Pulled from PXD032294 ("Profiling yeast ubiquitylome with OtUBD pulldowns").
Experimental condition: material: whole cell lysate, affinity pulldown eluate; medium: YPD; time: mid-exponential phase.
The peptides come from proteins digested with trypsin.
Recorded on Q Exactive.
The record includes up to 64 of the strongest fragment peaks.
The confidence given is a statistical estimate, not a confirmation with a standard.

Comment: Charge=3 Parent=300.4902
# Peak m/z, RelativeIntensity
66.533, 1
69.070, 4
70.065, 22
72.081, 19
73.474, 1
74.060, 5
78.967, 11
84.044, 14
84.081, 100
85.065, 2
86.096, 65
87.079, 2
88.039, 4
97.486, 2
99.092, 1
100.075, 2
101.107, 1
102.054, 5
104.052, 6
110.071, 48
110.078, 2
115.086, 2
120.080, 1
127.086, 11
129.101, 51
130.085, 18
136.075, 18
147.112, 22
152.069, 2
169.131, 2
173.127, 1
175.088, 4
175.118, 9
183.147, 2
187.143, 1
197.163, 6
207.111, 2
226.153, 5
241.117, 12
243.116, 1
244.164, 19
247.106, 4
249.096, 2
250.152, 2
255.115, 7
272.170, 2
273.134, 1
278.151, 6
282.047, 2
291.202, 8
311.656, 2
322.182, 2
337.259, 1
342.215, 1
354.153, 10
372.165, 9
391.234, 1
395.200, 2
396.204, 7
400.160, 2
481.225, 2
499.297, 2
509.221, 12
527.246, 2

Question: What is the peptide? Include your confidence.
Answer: HYAHIMK (prob. 95%)

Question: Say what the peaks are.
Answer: 84.081 (imm. K-17); 86.096 (imm. L/I); 129.101 (y1-18); 110.071 (imm. H); 147.112 (y1); 136.075 (imm. Y); 130.085 (y1-17); 509.221 (b4); 354.153 (b3-18); 372.165 (b3); 255.115 (b4(2+)); 104.052 (imm. M); 278.151 (y2); 74.060 (y1(2+)); 481.225 (a4); 311.656 (b5(2+)); 273.134 (a2); 101.107 (imm. K); 391.234 (y3)

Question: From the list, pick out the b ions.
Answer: b3, b4 and b5.